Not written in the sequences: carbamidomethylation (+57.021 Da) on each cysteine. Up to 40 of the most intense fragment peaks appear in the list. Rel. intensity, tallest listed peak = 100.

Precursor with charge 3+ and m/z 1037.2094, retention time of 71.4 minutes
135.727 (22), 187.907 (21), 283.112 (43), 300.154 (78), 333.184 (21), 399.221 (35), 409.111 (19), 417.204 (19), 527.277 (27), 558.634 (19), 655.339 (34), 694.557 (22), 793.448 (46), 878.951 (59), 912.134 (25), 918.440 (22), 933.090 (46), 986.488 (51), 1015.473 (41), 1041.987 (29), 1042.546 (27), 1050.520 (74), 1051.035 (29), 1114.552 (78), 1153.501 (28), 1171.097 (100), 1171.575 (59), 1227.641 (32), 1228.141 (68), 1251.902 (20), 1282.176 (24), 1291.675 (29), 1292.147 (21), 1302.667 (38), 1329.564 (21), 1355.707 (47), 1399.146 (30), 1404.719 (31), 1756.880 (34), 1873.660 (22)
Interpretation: ADIVQQLLQQGASPNAATTSGYTPLHLSAR picked at isotope +1 [good]
Theoretical neutral mass: 3107.6000 Da; Matched intensity: 57%; Bonds covered: 12 of 29; Source protein: Ankyrin-3 (ANK3, Q12955); Position in protein: 512-541; Order not fixed by the main ion series: A1-I3, G11-S13, P14-T18, T19-T23, P24-L27, S28-R30
Assigned peaks:
135.727 22 n/a
187.907 21 n/a
283.112 43 n/a
300.154 78 b3
333.184 21 y3
399.221 35 b4
409.111 19 n/a
417.204 19 n/a
527.277 27 b5
558.634 19 n/a
655.339 34 b6
694.557 22 n/a
793.448 46 y7
878.951 59 y17^2+
912.134 25 n/a
918.440 22 n/a
933.090 46 n/a
986.488 51 y20^2+
1015.473 41 n/a
1041.987 29 n/a
1042.546 27 n/a
1050.520 74 y21^2+
1051.035 29 n/a
1114.552 78 y22^2+
1153.501 28 n/a
1171.097 100 y23^2+
1171.575 59 n/a
1227.641 32 y24^2+
1228.141 68 y24^2+ iso1
1251.902 20 n/a
1282.176 24 n/a
1291.675 29 y25^2+
1292.147 21 n/a
1302.667 38 y12
1329.564 21 n/a
1355.707 47 y26^2+
1399.146 30 n/a
1404.719 31 n/a
1756.880 34 y17
1873.660 22 n/a

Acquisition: Derived from Homo sapiens. Peptides were produced with trypsin as the protease. Fragmentation: HCD.